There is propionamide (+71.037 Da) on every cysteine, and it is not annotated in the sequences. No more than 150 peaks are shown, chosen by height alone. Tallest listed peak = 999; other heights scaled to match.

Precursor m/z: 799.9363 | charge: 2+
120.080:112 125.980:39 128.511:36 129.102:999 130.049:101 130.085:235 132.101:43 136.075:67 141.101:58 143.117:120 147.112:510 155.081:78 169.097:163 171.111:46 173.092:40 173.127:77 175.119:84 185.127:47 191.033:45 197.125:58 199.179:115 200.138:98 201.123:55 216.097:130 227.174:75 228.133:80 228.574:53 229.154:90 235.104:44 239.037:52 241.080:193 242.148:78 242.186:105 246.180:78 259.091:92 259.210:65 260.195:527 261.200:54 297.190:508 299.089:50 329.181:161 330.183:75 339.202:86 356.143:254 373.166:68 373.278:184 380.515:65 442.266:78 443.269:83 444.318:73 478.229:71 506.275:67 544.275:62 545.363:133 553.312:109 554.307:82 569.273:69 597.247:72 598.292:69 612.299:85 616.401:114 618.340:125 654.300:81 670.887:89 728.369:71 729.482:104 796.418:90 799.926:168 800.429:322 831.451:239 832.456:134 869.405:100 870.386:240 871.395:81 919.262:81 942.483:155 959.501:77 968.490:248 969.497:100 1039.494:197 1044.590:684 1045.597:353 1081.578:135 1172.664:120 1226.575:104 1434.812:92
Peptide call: (+42.01)-SEPAKGEELATAILK
Certainty: firm, 99%
Modified residues: acetylation on the N-terminus; Theoretical neutral mass: 1597.8563 Da; Precursor mass error: +1.1 ppm; Intensity explained: 54%; Protein match: vesicle-fusing ATPase (A0A8R2A7T7); Stretches of unproven order: A4-K5
Interpreted peaks:
y1	147.112
y2	260.195
y3	373.278
y4	444.318
y5	545.363
y6	616.401
y7	729.482
y10	1044.590
y13 2+	670.887
b1	130.049
b2	259.091
b3	356.143
b6	612.299
b8	870.386
b12	1226.575
y1-H2O	129.102
y1-NH3	130.085
y2-H2O	242.186
b2-H2O	241.080
b11-H2O 2+	569.273
prec 2+	799.926
internal PAK	297.190
y2 13C	261.200
prec 2+ 13C	800.429
b8 13C	871.395
y10 13C	1045.597

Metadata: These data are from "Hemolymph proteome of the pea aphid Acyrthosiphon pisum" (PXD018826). Sample: Acyrthosiphon pisum. Conditions of this sample: strain: LL01; material: hemolymph; extract: hemolymph supernatant, 2D gel spot, trypsin digest; fraction: 2D gel spot 7. Digestion of the proteins employed trypsin. The mass spectrometer was Q Exactive.